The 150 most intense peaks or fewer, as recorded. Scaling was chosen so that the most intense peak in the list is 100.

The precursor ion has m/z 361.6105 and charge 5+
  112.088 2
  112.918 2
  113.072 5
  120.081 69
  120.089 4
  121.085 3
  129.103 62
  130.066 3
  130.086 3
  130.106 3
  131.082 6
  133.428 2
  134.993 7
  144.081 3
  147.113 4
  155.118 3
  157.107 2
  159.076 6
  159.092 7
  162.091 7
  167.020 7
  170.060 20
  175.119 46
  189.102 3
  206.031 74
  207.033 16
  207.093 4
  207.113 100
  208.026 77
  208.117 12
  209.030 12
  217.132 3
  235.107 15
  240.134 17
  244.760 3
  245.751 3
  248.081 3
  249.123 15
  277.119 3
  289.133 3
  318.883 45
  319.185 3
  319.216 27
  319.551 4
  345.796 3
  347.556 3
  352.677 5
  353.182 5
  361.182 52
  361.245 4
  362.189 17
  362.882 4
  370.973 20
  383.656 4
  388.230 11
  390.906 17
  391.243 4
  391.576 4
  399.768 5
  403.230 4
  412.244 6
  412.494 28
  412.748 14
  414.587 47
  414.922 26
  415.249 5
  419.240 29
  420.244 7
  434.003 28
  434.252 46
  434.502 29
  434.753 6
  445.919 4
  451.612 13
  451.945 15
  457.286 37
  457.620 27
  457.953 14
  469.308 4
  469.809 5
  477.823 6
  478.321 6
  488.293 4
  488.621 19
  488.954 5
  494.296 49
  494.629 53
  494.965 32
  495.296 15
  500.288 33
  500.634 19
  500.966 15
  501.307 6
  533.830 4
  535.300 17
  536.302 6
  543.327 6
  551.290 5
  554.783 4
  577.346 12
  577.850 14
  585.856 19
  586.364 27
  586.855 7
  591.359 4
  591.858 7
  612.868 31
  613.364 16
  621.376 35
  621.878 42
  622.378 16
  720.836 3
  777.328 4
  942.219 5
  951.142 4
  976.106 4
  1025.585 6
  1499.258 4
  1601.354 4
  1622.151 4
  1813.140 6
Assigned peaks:
175.119 → y1
477.823 → y7++
318.883 → y7+++
585.856 → y9++
390.906 → y9+++
621.376 → y10++
414.587 → y10+++
457.286 → y11+++
159.076 → b2
157.107 → y1-H2O
469.308 → y7-NH3++
533.830 → y8-NH3++
577.346 → y9-NH3++
612.868 → y10-NH3++
551.290 → b10-H2O++
131.082 → a2
112.088 → imm R-NH3
120.081 → imm F
121.085 → imm F 13C
319.216 → y7+++ 13C
319.551 → y7+++ 13C2
391.243 → y9+++ 13C
391.576 → y9+++ 13C2
414.922 → y10+++ 13C
457.620 → y11+++ 13C
457.953 → y11+++ 13C2
478.321 → y7++ 13C
577.850 → y9-NH3++ 13C
621.878 → y10++ 13C
622.378 → y10++ 13C2
ID: ASFEKASELRIQLRR 0.90
Molecular formula: C78H134N26O23
Mass error: +2.5 ppm
Bonds covered: 6 of 14
Protein match: GTP-binding protein GEM (GEM, P55040)
Organism: Homo sapiens
Neutral mass: 1803.016 Da
Stretches of unproven order: A1-S2, F3-E4, S7-E8, L9-R14

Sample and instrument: The material is from Homo sapiens. Protein digestion was performed with trypsin. Fragmented by HCD.